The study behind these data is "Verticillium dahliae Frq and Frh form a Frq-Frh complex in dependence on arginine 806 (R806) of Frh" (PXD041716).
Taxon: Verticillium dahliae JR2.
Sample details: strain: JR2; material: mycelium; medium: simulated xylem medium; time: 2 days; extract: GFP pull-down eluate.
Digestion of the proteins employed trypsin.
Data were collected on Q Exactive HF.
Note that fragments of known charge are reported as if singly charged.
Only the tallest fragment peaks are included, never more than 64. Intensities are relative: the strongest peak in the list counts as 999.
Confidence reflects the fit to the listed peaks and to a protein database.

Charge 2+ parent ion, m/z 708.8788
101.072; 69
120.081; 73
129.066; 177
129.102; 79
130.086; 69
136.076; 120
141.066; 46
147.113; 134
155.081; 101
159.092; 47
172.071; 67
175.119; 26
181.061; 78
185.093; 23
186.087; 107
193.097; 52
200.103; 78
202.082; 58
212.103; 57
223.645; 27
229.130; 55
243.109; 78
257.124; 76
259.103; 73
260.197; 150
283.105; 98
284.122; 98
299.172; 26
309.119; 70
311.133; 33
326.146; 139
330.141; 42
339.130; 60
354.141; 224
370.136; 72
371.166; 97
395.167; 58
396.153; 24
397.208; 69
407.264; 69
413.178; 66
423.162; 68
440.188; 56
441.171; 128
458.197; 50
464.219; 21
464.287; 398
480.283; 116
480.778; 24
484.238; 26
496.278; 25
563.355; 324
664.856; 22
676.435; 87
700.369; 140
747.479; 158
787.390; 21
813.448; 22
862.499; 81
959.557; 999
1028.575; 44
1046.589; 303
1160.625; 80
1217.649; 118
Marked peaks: 101.07 a2; 120.08 Imm-F; 129.07 b2; 129.10 y1-H2O; 130.09 y1-NH3; 147.11 y1; 172.07 internal GN; 185.09 internal SP; 186.09 internal GAG; 200.10 b3; 202.08 internal NS; 229.13 a4; 243.11 internal AGN; 257.12 b4; 259.10 internal GNS; 260.20 y2; 284.12 internal PDA; 330.14 internal AGNS; 354.14 b5-NH3; 371.17 b5; 397.21 internal PDAI; 407.26 y3; 440.19 b6-H2O; 441.17 b6-NH3; 458.20 b6; 464.29 y4; 480.28 y9++; 496.28 internal PDAIV; 563.36 y5; 664.86 y14-NH3++; 676.44 y6; 700.37 parent-NH3++; 747.48 y7; 862.50 y8; 959.56 y9; 1028.58 y10-H2O; 1046.59 y10; 1160.63 y11; 1217.65 y12
Suggested sequence: AGAGNSPDAIVGFIK [firm, 99%]
PTMs: none
Theoretical neutral mass: 1415.7409 Da
Precursor error: +1.5 ppm
Share of listed intensity explained: 79%
Bond coverage: 13 of 14
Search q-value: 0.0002
Observed mass: 1415.743 Da
Residues the ladder does not order: A1-G2